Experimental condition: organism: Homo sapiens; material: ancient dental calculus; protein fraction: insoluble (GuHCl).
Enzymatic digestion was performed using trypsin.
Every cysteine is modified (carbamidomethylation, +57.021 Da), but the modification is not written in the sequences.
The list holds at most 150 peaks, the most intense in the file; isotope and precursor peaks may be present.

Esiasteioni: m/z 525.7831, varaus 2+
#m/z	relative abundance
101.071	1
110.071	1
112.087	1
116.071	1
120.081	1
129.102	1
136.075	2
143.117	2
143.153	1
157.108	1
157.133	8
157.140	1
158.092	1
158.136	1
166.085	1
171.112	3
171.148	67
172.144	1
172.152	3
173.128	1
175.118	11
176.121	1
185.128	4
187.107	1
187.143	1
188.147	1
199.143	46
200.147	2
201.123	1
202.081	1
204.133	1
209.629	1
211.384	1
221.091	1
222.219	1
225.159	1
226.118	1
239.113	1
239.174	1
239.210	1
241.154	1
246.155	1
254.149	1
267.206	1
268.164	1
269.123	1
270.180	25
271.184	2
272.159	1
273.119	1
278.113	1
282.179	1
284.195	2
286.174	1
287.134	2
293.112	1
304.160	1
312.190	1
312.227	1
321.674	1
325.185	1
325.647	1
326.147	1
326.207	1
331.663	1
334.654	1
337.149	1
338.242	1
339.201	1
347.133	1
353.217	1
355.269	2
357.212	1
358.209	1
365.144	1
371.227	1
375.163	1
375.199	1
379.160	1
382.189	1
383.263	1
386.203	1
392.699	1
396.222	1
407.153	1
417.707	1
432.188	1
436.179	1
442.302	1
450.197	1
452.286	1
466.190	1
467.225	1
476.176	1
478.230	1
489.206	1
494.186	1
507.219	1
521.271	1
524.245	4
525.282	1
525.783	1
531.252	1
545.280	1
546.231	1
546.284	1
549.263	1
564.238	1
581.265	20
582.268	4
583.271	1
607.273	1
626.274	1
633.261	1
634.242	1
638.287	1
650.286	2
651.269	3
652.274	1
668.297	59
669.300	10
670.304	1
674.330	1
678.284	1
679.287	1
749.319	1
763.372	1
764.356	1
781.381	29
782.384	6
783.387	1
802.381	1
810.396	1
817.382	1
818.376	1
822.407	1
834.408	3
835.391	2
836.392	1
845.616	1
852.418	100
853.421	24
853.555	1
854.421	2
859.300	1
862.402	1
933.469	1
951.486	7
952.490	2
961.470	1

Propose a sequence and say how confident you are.
VVALSGGYER
Reliability: high
Other candidates: none

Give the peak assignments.
| m/z | ion |
|---|---|
| 112.09 | immonium R-NH3 |
| 136.08 | immonium Y |
| 143.12 | internal-VA-CO |
| 157.11 | y1-H2O |
| 157.13 | internal-AL-CO |
| 158.09 | y1-NH3 |
| 158.14 | internal-AL-CO 13C |
| 171.11 | internal-VA |
| 171.15 | a2 |
| 172.15 | a2 13C |
| 173.13 | internal-LS-CO |
| 175.12 | y1 |
| 176.12 | y1 13C |
| 185.13 | internal-AL |
| 199.14 | b2 |
| 200.15 | b2 13C |
| 201.12 | internal-LS |
| 202.08 | internal-SGG |
| 221.09 | internal-GY |
| 254.15 | internal-ALS-H2O |
| 270.18 | b3 |
| 271.18 | b3 13C |
| 272.16 | internal-ALS |
| 278.11 | internal-GGY |
| 284.20 | internal-VAL |
| 287.13 | y2-NH3 |
| 293.11 | internal-YE |
| 304.16 | y2 |
| 325.65 | y6-H2O++ |
| 326.15 | y6-H2O++ 13C |
| 334.65 | y6++ |
| 355.27 | a4 |
| 365.14 | internal-SGGY |
| 371.23 | internal-VALS |
| 382.19 | y7-H2O++ |
| 383.26 | b4 |
| 407.15 | internal-GGYE |
| 417.71 | y8-H2O++ |
| 450.20 | y3-NH3 |
| 452.29 | b5-H2O |
| 467.23 | y3 |
| 507.22 | y4-NH3 |
| 525.78 | precursor++ |
| 564.24 | y5-NH3 |
| 581.27 | y5 |
| 582.27 | y5 13C |
| 583.27 | y5 13C2 |
| 650.29 | y6-H2O |
| 651.27 | y6-NH3 |
| 652.27 | y6-NH3 13C |
| 668.30 | y6 |
| 669.30 | y6 13C |
| 670.30 | y6 13C2 |
| 763.37 | y7-H2O |
| 764.36 | y7-NH3 |
| 781.38 | y7 |
| 782.38 | y7 13C |
| 783.39 | y7 13C2 |
| 834.41 | y8-H2O |
| 835.39 | y8-NH3 |
| 836.39 | y8-NH3 13C |
| 852.42 | y8 |
| 853.42 | y8 13C |
| 854.42 | y8 13C2 |
| 933.47 | y9-H2O |
| 951.49 | y9 |
| 952.49 | y9 13C |

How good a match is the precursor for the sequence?
Using the theoretical m/z of 525.7826, one obtains an error of +1.0 ppm.

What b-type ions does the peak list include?
b2, b3 and b4.